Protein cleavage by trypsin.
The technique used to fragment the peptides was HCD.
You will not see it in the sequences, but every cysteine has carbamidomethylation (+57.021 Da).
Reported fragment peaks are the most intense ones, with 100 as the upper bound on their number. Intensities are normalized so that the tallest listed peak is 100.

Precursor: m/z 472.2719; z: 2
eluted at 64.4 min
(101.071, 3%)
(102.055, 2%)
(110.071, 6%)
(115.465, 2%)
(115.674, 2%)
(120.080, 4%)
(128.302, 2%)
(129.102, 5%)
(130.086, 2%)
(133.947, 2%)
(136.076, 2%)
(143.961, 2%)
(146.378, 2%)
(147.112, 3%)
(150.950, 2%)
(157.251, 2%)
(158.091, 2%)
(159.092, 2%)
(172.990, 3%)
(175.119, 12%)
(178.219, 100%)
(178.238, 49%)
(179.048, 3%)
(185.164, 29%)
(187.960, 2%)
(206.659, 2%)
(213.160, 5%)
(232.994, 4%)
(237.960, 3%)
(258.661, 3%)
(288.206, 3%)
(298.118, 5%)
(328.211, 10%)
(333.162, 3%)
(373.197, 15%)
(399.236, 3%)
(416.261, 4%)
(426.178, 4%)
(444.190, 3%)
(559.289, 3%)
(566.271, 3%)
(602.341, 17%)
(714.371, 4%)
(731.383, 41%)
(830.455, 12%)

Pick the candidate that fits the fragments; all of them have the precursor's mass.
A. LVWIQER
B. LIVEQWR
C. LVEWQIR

The answer is C. Compare the matched b and y ions: 5 for A, 2 for B and 7 for C.

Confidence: very high, 99%
Assigned peaks:
101.071	immonium Q
102.055	immonium E
158.091	y1-NH3
159.092	immonium W
175.119	y1
185.164	a2
213.160	b2
288.206	y2
399.236	y3-NH3
416.261	y3
426.178	EWQ-H2O internal
444.190	EWQ internal
602.341	y4
731.383	y5
830.455	y6